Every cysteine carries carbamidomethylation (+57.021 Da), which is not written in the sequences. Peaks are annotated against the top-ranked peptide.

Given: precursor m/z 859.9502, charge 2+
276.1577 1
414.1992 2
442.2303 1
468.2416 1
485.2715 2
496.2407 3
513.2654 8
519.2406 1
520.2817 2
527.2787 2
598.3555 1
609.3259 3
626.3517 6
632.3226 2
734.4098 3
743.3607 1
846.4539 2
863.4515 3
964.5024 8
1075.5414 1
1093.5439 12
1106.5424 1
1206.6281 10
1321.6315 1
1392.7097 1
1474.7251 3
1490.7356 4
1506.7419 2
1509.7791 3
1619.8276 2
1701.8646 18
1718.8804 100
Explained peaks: {"276.1577": "y2", "520.2817": "y4", "734.4098": "y5", "863.4515": "y6", "964.5024": "y7", "1093.5439": "y8", "1206.6281": "y9", "1506.7419": "y12", "1619.8276": "y13", "442.2303": "b4", "513.2654": "b5", "626.3517": "b6", "1075.5414": "y8-H2O", "496.2407": "b5-NH3", "609.3259": "b6-NH3", "485.2715": "a5", "598.3555": "a6", "1718.8804": "p", "414.1992": "int(LDNA)"}
Interpretation: VLDNAIETEK(+86.04)MIEK
Chance of being right: 0.90
Chemical formula: C74H127N17O27S
Precursor error: +2.9 ppm
Source protein: Spectrin beta chain, non-erythrocytic 1 (Sptbn1, Q62261)
Neutral mass: 1717.886 Da
Residues whose order the peaks leave open: D3-N4, M11-I12, E13-K14

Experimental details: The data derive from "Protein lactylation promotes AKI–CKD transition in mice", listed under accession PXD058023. Sample organism: Mus musculus. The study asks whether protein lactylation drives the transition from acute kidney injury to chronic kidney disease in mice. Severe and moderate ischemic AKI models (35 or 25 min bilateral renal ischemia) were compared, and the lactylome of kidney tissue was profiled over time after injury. Sample conditions: material: kidney. The enzyme used for digestion was trypsin. The mass spectrometer was timsTOF Pro. Fragments with a clear isotope pattern were recalculated as singly charged ions.